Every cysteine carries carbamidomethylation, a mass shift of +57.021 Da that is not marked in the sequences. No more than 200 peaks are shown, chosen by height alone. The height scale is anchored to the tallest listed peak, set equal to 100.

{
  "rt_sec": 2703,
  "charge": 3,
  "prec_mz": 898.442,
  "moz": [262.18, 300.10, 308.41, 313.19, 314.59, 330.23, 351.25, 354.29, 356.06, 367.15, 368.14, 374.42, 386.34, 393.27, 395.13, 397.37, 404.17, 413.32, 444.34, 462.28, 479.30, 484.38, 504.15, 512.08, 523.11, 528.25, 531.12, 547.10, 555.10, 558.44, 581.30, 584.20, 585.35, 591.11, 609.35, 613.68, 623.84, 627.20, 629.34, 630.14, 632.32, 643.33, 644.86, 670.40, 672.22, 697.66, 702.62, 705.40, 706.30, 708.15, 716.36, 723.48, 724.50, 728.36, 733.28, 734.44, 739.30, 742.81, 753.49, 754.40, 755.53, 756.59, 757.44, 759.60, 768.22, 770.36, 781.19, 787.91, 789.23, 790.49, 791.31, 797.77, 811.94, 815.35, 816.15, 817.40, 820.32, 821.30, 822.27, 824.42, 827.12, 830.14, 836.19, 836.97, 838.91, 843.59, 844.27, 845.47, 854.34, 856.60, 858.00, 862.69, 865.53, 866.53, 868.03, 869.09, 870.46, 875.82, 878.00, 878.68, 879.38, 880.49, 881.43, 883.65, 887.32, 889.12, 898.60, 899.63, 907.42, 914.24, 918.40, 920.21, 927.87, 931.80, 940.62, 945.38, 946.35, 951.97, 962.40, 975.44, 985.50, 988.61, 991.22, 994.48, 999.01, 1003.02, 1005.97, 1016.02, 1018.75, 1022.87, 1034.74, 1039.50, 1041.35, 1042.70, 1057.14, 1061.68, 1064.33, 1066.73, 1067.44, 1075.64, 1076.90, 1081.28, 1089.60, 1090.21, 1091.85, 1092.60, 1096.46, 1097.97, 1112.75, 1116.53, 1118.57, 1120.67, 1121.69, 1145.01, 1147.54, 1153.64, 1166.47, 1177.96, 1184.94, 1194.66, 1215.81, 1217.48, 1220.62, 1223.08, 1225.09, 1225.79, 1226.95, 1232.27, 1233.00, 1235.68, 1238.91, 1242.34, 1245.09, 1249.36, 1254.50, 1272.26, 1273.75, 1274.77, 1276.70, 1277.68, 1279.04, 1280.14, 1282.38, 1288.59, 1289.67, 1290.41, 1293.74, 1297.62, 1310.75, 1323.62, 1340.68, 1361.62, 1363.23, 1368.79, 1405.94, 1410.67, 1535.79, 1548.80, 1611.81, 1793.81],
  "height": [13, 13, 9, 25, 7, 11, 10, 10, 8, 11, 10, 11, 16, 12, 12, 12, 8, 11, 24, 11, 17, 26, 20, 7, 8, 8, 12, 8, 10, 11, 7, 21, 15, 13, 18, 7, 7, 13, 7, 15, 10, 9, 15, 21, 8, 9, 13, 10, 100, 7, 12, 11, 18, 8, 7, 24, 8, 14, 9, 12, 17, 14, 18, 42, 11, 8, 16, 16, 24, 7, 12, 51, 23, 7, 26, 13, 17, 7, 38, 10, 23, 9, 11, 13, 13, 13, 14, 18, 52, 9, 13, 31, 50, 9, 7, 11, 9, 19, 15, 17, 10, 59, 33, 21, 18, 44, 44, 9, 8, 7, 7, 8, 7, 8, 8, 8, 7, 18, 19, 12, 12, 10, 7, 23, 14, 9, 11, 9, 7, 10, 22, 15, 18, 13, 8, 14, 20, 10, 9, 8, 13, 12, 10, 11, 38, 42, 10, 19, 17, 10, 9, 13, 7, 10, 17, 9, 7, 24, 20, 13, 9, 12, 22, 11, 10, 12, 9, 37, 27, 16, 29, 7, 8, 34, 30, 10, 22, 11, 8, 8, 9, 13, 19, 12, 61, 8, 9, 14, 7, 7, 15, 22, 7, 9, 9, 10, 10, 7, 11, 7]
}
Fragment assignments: y3 393.27 | b4 413.32 | y9^2+ 547.10 | b6-18 609.35 | y6 706.30 | y19^3+ 728.36 | y14^2+ 815.35 | y23^3+ 865.53 | y8-18 918.40 | b18^2+ 994.48 | y19^2+ 1091.85 | y9 1092.60 | y21^2+ 1184.94 | y22^2+ 1249.36 | b12 1276.70 | b12 M+1 1277.68 | y11 1288.59 | y23^2+ 1297.62
Shortlist:
  VPESVDANHDLVEPVRDDSPEFVK 0.99
Elemental formula: C117H181N31O42
Monoisotopic mass: 2692.2980 Da
Matched intensity: 14%
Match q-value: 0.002
Precursor neutral mass: 2692.304 Da

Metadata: The material is from Cutibacterium granulosum DSM 20700. Proteolytic enzyme: trypsin. Instrument: Orbitrap Fusion Lumos; fragmentation: CID. The fragment scans are low resolution (about ±0.5 m/z).